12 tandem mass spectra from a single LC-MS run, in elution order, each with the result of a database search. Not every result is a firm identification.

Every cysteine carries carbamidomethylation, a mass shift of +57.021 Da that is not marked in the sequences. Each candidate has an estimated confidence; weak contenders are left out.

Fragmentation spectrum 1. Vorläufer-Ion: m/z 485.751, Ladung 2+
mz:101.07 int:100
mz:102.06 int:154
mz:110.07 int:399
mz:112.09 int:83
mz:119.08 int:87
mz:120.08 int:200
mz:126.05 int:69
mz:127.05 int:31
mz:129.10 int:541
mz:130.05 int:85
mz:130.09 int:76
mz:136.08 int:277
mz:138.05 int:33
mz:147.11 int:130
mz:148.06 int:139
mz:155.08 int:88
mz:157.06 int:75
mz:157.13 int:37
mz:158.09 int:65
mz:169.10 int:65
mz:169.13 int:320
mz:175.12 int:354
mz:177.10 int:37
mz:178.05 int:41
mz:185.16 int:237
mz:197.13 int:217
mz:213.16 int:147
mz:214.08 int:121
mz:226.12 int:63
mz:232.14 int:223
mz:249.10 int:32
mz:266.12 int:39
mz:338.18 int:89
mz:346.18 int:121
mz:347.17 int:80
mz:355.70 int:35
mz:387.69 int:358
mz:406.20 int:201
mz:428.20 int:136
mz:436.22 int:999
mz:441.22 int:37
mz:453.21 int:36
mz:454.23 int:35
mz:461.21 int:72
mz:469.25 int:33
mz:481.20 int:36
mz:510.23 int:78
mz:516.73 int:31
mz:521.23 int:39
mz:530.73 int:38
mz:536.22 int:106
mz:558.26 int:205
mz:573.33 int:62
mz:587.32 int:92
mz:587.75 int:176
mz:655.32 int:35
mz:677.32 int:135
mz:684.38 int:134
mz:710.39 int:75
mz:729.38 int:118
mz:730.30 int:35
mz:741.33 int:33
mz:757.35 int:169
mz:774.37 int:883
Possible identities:
1. VPPGVDSGSR	probable
Calculated mass: 969.4880 Da
Matched intensity: 40%
Ions assigned: R-NH3 immonium = 112.09, internal-PG = 155.08, y1-NH3 = 158.09, a2 = 169.13, y1 = 175.12, b2 = 197.13, y8²⁺ = 387.69, y4 = 406.20, y9²⁺ = 436.22, y5 = 521.23, y7 = 677.32, y8 = 774.37

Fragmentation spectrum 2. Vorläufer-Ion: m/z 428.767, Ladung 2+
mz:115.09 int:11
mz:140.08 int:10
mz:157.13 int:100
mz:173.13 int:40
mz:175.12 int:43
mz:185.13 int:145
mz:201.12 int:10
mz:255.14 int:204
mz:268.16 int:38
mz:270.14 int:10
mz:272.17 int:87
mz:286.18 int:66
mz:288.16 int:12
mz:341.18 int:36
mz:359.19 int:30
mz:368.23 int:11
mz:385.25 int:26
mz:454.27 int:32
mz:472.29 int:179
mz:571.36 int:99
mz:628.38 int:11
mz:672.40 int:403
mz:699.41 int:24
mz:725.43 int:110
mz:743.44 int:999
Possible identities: unassigned

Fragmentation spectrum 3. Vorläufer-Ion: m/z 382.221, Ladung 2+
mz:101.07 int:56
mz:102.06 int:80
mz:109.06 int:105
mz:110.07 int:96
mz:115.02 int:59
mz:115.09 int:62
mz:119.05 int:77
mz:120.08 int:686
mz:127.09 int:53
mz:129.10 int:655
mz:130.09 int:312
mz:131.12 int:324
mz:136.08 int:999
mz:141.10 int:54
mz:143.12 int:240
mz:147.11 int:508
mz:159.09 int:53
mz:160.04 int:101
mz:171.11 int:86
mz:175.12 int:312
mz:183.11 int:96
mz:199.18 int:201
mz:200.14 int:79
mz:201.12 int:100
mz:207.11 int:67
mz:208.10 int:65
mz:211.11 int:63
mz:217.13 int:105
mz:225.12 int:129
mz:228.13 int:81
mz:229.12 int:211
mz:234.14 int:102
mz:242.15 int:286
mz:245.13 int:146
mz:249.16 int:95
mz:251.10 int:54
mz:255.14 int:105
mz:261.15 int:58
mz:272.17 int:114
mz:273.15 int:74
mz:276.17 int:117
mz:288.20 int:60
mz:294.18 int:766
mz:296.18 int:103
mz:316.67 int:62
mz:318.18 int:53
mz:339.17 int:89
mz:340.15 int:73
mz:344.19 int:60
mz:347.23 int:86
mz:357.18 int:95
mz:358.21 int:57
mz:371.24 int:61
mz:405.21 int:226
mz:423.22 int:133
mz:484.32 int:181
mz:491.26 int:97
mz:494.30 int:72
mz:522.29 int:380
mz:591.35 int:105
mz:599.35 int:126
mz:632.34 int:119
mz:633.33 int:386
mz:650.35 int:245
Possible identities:
1. IGADIFK	probable
Calculated mass: 762.4276 Da
Matched intensity: 46%
Ions assigned: F immonium = 120.08, y1-H2O = 129.10, y1-NH3 = 130.09, a2 = 143.12, y1 = 147.11, b2 = 171.11, b3 = 242.15, y2-H2O = 276.17, y2 = 294.18, y6-H2O²⁺ = 316.67, b4-H2O = 339.17, b4 = 357.18, y4 = 522.29, y6-H2O = 632.34, y6-NH3 = 633.33, y6 = 650.35

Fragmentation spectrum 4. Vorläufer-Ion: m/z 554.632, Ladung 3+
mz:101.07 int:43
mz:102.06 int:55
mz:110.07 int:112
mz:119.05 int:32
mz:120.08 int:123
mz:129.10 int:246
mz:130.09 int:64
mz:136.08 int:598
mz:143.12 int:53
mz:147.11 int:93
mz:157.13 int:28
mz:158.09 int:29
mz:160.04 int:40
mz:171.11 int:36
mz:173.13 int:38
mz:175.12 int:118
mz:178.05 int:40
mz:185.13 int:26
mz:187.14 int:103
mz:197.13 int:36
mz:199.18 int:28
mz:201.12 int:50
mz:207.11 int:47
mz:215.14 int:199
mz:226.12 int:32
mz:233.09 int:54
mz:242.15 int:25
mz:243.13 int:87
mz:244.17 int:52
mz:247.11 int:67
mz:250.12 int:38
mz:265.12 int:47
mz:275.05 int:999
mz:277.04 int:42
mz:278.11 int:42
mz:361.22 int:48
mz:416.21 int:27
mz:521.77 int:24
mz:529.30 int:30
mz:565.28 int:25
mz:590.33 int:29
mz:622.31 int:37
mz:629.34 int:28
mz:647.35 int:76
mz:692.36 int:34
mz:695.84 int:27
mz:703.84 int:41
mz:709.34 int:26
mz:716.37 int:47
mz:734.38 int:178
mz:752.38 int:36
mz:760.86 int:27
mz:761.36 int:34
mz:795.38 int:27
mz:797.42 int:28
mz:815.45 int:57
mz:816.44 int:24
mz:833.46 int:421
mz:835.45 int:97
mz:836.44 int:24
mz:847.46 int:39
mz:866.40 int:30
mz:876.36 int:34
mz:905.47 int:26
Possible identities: no peptide assigned

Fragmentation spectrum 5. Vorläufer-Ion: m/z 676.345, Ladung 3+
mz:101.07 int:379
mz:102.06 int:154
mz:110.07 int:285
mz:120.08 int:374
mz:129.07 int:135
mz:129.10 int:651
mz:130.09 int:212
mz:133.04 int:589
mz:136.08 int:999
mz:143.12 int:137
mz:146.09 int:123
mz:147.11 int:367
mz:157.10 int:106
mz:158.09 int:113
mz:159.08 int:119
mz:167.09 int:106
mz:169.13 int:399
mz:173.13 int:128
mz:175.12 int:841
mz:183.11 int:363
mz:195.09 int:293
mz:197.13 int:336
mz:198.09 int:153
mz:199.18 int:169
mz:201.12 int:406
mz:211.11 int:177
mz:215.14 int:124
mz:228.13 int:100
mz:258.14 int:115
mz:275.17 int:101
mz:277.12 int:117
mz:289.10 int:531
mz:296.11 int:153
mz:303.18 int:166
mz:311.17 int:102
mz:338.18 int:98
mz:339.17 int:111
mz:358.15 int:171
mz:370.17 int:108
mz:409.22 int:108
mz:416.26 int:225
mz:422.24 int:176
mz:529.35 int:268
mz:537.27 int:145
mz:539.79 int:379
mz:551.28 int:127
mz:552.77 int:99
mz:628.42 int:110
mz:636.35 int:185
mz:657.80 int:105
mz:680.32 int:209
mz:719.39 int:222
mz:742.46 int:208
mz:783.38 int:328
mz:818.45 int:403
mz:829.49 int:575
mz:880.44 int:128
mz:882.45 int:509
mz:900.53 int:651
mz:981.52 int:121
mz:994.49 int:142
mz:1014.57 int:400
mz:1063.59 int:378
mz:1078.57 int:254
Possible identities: unassigned

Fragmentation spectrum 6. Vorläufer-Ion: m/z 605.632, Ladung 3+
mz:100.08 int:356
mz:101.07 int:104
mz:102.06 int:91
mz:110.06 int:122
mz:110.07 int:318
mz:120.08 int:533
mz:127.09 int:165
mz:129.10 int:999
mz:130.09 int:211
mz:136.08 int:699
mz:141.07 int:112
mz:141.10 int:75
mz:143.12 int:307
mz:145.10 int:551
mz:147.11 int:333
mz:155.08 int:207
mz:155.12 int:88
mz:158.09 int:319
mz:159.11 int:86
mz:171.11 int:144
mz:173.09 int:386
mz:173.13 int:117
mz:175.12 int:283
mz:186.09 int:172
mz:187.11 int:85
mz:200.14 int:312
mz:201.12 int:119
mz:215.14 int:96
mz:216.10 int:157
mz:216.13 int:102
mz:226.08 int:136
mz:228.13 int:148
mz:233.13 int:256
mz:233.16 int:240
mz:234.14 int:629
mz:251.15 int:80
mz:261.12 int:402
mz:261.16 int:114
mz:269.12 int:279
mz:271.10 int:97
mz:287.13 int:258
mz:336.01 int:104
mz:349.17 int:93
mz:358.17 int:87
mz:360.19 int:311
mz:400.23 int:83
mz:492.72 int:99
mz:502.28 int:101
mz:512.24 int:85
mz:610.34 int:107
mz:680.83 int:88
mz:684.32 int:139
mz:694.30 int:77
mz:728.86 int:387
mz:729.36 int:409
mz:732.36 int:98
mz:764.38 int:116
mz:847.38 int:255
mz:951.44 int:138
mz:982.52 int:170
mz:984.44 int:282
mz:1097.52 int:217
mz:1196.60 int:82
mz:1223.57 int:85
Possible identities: no reliable match

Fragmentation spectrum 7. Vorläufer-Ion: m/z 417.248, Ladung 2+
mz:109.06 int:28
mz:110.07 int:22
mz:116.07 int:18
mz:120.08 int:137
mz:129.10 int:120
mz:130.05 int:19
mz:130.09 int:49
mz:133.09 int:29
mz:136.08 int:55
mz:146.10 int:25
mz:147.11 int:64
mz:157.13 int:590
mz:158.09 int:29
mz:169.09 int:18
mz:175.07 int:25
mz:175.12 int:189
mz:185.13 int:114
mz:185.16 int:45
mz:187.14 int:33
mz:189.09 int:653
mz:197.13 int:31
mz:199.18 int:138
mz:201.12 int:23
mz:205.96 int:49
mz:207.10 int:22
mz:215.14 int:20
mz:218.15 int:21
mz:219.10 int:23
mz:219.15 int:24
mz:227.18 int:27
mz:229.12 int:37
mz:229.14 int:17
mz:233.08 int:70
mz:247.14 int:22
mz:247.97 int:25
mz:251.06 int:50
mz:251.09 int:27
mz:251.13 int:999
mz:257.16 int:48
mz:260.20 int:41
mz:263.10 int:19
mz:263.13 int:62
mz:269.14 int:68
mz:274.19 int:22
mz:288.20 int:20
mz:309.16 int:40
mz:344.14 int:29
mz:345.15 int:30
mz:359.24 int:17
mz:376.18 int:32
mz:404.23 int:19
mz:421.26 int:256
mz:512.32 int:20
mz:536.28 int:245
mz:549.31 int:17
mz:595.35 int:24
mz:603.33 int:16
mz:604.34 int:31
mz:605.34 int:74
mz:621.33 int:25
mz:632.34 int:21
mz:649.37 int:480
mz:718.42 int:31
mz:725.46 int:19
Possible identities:
1. AIIDFVR	probable
Calculated mass: 832.4807 Da
Matched intensity: 39%
Ions assigned: F immonium = 120.08, a2 = 157.13, y1-NH3 = 158.09, y1 = 175.12, b2 = 185.13, y2-NH3 = 257.16, y2 = 274.19, internal-IDF = 376.18, y3-NH3 = 404.23, y3 = 421.26, y4 = 536.28, y5-NH3 = 632.34, y5 = 649.37

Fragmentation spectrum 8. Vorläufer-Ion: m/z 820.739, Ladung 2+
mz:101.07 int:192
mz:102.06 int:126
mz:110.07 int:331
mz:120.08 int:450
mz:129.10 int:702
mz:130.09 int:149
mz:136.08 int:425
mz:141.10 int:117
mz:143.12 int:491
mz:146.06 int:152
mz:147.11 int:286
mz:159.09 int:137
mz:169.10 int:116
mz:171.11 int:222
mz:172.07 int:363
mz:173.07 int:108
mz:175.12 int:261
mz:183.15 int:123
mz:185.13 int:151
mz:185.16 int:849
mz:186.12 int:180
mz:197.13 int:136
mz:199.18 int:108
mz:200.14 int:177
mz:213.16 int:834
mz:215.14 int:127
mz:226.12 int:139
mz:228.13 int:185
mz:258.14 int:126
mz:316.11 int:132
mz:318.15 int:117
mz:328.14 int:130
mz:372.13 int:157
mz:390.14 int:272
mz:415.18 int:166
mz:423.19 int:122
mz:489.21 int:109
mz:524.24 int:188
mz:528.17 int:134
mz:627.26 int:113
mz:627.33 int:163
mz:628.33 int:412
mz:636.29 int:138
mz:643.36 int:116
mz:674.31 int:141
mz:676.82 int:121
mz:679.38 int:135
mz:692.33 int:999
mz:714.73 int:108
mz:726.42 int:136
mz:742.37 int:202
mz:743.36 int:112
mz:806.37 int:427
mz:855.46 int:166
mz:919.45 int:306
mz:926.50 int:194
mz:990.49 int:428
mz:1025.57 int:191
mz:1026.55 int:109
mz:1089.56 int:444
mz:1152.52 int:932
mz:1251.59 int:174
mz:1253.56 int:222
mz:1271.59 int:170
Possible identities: unassigned

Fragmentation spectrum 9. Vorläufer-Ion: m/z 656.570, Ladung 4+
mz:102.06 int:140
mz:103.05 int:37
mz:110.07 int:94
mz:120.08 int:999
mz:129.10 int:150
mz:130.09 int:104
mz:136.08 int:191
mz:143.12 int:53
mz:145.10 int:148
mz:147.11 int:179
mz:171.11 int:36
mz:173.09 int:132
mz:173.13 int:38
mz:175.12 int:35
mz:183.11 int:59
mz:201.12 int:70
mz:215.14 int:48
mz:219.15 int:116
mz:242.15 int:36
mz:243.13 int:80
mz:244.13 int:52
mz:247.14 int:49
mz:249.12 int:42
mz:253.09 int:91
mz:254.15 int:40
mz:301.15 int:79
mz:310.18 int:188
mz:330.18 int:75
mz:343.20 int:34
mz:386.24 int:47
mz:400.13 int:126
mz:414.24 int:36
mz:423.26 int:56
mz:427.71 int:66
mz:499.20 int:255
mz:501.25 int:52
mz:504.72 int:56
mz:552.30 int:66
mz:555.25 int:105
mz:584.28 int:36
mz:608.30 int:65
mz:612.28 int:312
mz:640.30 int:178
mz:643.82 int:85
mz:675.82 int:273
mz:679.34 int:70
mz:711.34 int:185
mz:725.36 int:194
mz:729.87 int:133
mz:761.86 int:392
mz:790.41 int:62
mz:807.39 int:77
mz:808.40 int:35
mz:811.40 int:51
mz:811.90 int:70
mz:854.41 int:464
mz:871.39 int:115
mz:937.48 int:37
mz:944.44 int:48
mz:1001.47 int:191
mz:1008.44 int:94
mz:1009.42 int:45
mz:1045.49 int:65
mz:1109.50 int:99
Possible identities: unknown

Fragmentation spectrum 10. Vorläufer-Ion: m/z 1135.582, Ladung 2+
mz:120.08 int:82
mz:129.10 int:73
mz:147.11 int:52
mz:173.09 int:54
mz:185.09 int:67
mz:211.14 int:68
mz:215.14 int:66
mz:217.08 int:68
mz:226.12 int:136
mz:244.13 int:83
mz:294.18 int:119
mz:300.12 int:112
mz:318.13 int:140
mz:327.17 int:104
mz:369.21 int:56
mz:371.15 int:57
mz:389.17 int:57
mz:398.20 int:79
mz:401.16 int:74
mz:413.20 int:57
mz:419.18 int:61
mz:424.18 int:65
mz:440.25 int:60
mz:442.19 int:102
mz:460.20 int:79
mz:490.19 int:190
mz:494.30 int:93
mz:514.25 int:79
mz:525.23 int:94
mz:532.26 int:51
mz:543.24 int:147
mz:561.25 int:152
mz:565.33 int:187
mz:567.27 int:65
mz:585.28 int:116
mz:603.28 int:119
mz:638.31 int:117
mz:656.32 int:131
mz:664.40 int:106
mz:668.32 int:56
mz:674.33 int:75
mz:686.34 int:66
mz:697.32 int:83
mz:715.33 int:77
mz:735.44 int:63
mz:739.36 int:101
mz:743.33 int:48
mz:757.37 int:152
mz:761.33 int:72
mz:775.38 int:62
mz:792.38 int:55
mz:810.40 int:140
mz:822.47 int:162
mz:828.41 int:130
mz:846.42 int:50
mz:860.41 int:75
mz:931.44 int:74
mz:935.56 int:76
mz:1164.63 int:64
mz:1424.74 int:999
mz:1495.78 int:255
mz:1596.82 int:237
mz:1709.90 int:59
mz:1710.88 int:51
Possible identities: no confident match

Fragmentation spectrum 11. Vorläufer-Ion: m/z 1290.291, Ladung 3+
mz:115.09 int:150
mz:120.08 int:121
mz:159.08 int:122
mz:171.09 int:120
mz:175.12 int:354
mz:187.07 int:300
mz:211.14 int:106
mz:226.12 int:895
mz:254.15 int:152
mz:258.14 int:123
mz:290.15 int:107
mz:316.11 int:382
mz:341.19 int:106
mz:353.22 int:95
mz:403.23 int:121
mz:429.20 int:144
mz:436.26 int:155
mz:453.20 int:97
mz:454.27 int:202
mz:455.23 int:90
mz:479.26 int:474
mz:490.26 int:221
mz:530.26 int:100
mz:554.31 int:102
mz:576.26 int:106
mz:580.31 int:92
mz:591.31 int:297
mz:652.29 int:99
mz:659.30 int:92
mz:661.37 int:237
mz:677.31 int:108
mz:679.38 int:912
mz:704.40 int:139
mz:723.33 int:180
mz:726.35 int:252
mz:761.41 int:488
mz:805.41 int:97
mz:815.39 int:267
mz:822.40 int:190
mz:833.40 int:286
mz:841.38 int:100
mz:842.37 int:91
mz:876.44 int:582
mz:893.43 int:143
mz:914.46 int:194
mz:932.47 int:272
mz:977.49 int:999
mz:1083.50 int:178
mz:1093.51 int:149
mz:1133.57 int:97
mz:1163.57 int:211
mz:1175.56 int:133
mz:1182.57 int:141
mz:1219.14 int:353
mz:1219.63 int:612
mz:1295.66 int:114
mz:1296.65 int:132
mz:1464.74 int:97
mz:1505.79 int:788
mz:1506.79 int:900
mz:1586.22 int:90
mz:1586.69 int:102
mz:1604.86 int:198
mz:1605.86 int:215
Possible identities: no peptide assigned

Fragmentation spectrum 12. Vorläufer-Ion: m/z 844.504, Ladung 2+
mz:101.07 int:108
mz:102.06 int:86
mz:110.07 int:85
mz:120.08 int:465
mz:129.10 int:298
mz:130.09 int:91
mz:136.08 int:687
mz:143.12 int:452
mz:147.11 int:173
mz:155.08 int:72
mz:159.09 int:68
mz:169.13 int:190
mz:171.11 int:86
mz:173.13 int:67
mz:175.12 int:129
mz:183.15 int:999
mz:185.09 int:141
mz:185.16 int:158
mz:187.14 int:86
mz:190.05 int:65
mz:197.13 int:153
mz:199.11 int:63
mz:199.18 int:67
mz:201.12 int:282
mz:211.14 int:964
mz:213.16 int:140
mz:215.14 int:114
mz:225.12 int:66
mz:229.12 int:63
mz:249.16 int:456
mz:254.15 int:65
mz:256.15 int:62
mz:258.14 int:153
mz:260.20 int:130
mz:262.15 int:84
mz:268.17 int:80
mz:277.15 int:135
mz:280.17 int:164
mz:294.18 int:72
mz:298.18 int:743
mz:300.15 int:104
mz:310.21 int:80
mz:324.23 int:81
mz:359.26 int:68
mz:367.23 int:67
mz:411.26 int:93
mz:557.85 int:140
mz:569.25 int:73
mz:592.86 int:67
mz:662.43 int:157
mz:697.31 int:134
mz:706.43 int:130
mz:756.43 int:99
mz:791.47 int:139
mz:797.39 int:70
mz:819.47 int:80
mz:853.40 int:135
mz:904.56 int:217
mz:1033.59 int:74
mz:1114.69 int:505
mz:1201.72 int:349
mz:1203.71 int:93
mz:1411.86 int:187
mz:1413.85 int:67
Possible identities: no peptide assigned

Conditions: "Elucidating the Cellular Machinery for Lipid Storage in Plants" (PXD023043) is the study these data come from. organism=Nicotiana benthamiana. Conditions of this sample: material: leaf GFP affinity capture eluate; extract: GFP-Trap pull-down, in-gel trypsin digest. Proteins were proteolysed with trypsin. What were the spectra measured on? Q Exactive.